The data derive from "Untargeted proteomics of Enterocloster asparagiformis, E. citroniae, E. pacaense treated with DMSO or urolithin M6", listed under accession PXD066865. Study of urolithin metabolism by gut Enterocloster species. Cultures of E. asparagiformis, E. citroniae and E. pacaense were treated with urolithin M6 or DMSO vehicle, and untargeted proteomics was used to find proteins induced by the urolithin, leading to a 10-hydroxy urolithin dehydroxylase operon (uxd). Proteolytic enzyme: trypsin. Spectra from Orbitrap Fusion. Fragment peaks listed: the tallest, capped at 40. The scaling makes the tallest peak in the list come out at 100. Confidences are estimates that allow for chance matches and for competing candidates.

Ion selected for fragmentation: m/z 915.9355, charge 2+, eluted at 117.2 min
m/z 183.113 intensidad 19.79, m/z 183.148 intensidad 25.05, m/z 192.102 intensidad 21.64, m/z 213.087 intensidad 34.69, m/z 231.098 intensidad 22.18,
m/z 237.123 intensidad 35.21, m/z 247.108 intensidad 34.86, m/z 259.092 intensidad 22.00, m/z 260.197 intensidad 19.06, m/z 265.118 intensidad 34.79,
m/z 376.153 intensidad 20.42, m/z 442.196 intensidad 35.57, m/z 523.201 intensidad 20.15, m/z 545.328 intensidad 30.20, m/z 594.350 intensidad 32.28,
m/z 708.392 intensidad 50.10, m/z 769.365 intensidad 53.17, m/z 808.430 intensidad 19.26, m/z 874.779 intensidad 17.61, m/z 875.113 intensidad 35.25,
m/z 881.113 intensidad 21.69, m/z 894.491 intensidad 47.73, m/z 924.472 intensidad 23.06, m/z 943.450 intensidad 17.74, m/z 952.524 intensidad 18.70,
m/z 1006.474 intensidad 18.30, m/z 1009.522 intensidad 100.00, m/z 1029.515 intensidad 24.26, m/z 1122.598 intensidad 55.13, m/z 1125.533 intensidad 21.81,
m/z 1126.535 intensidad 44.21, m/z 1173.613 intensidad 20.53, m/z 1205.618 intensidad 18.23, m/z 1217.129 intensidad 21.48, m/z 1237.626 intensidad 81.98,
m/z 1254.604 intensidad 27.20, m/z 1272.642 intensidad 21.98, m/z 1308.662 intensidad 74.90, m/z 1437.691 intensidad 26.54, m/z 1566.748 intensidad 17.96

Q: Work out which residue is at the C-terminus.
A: The residue is lysine (K).

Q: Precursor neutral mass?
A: In daltons, 1829.856, from (m/z − 1.00728) × 2.

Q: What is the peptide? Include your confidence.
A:
#1 YTEEADLDSVYADVIK (confident)

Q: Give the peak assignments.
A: 260.197 y2, 545.328 y5, 708.392 y6, 894.491 y8, 1009.522 y9, 1122.598 y10, 1237.626 y11, 1308.662 y12, 1437.691 y13, 1566.748 y14, 265.118 b2, 523.201 b4, 247.108 b2-H2O, 376.153 b3-H2O, 237.123 a2, 213.087 internal-TE-H2O, 231.098 internal-TE, 259.092 internal-EE

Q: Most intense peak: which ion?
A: The annotation at m/z 1009.522 is y9, which stands for the last 9 residues (DSVYADVIK), charge 1+.

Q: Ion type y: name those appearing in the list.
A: y2, y5, y6, y8, y9, y10, y11, y12, y13 and y14.